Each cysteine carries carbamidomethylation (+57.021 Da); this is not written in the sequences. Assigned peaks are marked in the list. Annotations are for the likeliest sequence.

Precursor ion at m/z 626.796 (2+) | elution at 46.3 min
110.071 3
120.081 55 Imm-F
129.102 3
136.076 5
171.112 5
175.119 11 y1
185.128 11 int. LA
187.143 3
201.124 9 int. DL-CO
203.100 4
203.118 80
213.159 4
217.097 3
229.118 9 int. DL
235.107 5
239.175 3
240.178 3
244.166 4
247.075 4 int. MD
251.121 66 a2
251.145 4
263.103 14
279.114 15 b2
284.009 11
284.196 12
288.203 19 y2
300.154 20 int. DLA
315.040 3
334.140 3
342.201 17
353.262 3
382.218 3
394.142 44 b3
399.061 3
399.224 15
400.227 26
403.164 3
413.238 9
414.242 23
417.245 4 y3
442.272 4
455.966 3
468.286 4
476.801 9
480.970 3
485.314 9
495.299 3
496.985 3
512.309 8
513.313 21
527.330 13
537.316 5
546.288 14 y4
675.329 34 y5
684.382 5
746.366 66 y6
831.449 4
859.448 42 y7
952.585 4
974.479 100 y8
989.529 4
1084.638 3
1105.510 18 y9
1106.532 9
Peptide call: FMDLAEEELR, 0.99
Modifications: none
Elemental formula: C54H85N13O19S
Matched intensity: 58%
Bond coverage: 9 of 9
Protein: Gamma-tubulin complex component 2 (TUBGCP2, Q9BSJ2)
Location: 531-540
Protein's organism: Homo sapiens

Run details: The biological material was derived from Homo sapiens. The spectra were recorded with HCD fragmentation.